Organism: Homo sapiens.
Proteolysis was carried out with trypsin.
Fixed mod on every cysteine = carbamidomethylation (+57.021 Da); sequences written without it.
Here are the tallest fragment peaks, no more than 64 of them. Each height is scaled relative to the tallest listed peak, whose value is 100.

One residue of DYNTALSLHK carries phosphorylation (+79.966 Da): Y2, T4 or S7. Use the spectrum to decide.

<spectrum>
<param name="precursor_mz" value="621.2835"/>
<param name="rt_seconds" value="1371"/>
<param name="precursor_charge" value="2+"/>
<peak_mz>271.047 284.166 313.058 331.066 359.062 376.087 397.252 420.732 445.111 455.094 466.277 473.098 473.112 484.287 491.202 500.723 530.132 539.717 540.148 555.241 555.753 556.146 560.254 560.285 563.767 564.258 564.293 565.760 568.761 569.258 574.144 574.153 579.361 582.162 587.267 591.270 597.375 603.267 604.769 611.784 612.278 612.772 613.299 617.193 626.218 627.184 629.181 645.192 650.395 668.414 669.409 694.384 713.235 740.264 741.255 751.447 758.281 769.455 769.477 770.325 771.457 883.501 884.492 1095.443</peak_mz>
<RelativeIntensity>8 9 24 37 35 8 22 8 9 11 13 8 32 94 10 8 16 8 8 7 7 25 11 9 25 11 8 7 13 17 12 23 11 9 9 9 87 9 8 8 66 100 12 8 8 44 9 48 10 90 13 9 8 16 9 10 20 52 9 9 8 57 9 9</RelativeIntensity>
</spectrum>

The position is Y2, as in DY[+79.9663]NTALSLHK. Y2 accounts for b2 at 359.062, y7 at 769.455 and y8 at 883.501, which T4 cannot do. For y4 at 484.287, y5 at 597.375 and y6 at 668.414, Y2 gives a match and placement on S7 gives none.

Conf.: firm, 99%
Peak assignments: 612.772 = precursor-NH3^2, 484.287 = y4, 668.414 = y6, 597.375 = y5, 612.278 = precursor-H2O^2, 883.501 = y8, 769.455 = y7, 645.192 = b5, 627.184 = b5-H2O, 331.066 = a2, 359.062 = b2, 473.112 = b3, 563.767 = y9^2, 556.146 = b4-H2O, 574.153 = b4, 397.252 = y3, 758.281 = b6, 740.264 = b6-H2O, 466.277 = y4-H2O, 455.094 = b3-H2O, 579.361 = y5-H2O, 751.447 = y7-H2O, 650.395 = y6-H2O, 741.255 = b6-NH3, 445.111 = a3, 1095.443 = b9, 539.717 = b9-NH3^2, 617.193 = a5